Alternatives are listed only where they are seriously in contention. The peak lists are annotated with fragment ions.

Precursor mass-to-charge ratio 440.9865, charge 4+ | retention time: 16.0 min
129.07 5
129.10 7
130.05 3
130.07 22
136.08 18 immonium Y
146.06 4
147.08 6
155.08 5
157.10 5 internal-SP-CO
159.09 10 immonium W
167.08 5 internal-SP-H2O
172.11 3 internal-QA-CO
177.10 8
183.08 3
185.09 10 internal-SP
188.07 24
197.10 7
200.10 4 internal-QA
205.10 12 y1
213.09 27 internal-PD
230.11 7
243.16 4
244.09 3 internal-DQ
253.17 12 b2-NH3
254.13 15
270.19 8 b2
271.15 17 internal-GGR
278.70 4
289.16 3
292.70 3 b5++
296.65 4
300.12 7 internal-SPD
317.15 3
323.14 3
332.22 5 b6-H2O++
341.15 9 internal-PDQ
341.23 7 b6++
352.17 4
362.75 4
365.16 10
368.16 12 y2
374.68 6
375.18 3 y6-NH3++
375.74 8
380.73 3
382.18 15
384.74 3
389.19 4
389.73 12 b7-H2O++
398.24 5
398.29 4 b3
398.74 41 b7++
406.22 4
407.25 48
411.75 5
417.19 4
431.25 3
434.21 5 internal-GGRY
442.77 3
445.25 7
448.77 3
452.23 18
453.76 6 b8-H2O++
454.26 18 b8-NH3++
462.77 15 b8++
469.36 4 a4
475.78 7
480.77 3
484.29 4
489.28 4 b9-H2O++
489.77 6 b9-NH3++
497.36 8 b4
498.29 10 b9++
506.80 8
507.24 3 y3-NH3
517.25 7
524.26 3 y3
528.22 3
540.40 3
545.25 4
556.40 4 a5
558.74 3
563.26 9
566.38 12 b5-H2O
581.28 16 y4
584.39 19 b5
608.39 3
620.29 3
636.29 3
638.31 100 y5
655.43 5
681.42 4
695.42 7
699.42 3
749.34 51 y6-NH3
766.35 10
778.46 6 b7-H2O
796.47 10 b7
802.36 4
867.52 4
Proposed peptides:
#1 IRKVSPDQAQGGRYW (high)
PTMs: none
Formula: C78H121N25O22
Calculated monoisotopic mass: 1759.9118 Da
Precursor error: +2.9 ppm
Bonds covered: 13 of 14

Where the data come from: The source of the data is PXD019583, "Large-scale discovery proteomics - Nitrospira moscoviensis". The sample material stems from Nitrospira moscoviensis. The sample: strain: M-1; genome: NZ_CP011801.1; material: cells; medium: NOB mineral salts medium with nitrite; setting: membrane bioreactor, steady state; extract: membrane protein fraction (DDM solubilised). Protease for the digest: chymotrypsin. MS/MS acquired on Q Exactive.